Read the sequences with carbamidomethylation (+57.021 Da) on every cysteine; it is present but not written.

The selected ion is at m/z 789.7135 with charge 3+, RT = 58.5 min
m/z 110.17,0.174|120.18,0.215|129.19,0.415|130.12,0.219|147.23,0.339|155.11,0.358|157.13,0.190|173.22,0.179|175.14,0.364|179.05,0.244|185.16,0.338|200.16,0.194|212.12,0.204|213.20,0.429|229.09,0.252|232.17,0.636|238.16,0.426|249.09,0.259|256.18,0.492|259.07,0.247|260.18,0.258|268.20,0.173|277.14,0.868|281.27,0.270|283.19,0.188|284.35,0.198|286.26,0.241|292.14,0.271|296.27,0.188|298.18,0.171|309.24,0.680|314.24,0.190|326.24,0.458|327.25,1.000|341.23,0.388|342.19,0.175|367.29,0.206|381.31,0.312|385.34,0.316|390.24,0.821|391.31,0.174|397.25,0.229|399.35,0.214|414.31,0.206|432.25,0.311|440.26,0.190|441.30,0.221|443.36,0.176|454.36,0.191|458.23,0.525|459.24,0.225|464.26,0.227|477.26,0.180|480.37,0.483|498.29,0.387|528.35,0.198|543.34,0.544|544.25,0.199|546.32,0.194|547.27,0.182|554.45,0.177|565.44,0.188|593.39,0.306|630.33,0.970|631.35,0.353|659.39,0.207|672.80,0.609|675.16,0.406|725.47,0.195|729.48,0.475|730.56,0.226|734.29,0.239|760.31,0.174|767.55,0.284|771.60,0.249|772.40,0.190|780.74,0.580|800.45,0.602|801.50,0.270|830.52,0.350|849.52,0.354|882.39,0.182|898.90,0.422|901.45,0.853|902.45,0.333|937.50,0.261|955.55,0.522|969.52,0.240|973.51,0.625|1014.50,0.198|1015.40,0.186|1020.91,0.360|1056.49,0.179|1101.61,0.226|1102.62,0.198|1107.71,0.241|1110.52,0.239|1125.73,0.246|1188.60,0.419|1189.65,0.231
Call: [+26.0157]-AGTAMLVDDYGHHPTEVDATIK [probable, 85%]; other [unlikely, 15%]
PTMs: an acetaldehyde adduct on the N-terminus; Monoisotopic mass: 2366.1213 Da; Error: -1.1 ppm; Bonds covered: 12 of 21; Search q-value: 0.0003; Neutral mass: 2366.119 Da; Residues whose order the peaks leave open: A1-G2, Y10-H12, P14-D18, A19-T20
Interpreted peaks:
147.23 → y1
260.18 → y2
432.25 → y4
973.51 → y9
1110.52 → y10
734.29 → y13(2+)
849.52 → y15(2+)
898.90 → y16(2+)
955.55 → y17(2+)
1020.91 → y18(2+)
1056.49 → y19(2+)
155.11 → b2
256.18 → b3
327.25 → b4
458.23 → b5
414.31 → y4-H2O
440.26 → b5-H2O
882.39 → b9-H2O
110.17 → imm(H)
459.24 → b5+i

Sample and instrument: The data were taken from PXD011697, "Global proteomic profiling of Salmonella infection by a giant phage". Sample species: Salmonella phage SPN3US. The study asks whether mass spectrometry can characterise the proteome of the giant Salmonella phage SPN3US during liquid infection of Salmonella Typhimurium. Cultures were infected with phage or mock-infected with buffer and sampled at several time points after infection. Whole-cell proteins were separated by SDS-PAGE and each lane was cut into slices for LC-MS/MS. Conditions of this sample: material: cells; medium: M9CA medium with glucose. Cleavage enzyme: trypsin. MS used: Orbitrap Fusion Lumos. MS2 resolution: low (0.5 m/z tolerance).